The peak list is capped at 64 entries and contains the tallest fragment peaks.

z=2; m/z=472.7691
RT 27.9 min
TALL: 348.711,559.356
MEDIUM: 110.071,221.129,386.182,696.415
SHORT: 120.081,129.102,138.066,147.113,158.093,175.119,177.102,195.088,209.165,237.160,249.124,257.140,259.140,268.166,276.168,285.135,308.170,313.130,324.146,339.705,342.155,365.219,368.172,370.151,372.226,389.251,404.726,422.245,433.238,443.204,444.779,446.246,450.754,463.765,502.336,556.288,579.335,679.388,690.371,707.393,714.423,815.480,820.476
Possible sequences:
1. TFHGLLTR | 0.99
PTMs: none
Calculated monoisotopic mass: 943.5240 Da
Error: -0.3 ppm
Cleavages seen: 7 of 7
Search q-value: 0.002
Residues whose order the peaks leave open: none
Identified fragments: 110.071 = H immonium | 120.081 = F immonium | 158.093 = y1-17 | 175.119 = y1 | 195.088 = int HG | 221.129 = a2 | 249.124 = b2 | 257.140 = int FH-28 | 259.140 = y2-17 | 276.168 = y2 | 285.135 = int FH | 308.170 = int HGL | 339.705 = y6-18(2+) | 342.155 = int FHG | 348.711 = y6(2+) | 368.172 = b3-18 | 372.226 = y3-17 | 386.182 = b3 | 389.251 = y3 | 422.245 = y7(2+) | 443.204 = b4 | 463.765 = parent-18(2+) | 502.336 = y4 | 556.288 = b5 | 559.356 = y5 | 679.388 = y6-17 | 696.415 = y6

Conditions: Experimental condition: run type: standard; material: synthetic tryptic peptide pool. MS2 spectra: HCD, acquired on Orbitrap Fusion ETD. The sample consists of synthetic peptides.